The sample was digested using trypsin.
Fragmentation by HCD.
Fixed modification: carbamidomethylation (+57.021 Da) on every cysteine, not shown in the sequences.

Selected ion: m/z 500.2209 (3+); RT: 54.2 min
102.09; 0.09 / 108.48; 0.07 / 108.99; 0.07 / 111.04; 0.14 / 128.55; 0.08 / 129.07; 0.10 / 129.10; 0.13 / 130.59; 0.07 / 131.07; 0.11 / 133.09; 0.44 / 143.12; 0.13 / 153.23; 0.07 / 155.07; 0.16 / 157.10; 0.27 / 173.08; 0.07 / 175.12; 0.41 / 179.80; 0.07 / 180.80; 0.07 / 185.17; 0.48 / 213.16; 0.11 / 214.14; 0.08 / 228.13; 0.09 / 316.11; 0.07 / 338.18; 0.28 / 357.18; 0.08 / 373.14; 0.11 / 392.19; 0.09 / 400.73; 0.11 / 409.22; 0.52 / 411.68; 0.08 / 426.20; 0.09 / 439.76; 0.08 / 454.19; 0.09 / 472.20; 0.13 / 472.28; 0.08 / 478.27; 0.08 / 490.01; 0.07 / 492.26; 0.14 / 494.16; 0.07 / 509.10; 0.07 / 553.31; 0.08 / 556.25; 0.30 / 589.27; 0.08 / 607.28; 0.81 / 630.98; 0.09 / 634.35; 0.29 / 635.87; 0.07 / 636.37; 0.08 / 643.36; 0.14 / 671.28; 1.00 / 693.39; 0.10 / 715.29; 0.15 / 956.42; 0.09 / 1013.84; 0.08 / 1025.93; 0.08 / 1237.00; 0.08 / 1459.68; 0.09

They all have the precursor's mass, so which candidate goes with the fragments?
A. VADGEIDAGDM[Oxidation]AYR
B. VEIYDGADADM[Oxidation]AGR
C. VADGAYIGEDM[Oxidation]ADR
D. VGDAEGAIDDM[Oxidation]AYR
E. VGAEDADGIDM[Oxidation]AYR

Answer: E
Tally of matched b and y ions: 6 for A, 2 for B, 1 for C, 7 for D and 11 for E.

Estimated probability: 99%
Peak identities: 129.10 a2, 157.10 b2, 175.12 y1, 228.13 b3, 316.11 int(AED), 338.18 y2, 357.18 b4, 373.14 int(GAED), 392.19 y3-NH3, 409.22 y3, 454.19 b5-H2O, 472.20 b5, 492.26 y4-CH4SO, 556.25 y4, 607.28 y5-CH4SO, 671.28 y5, 715.29 b8, 956.42 y8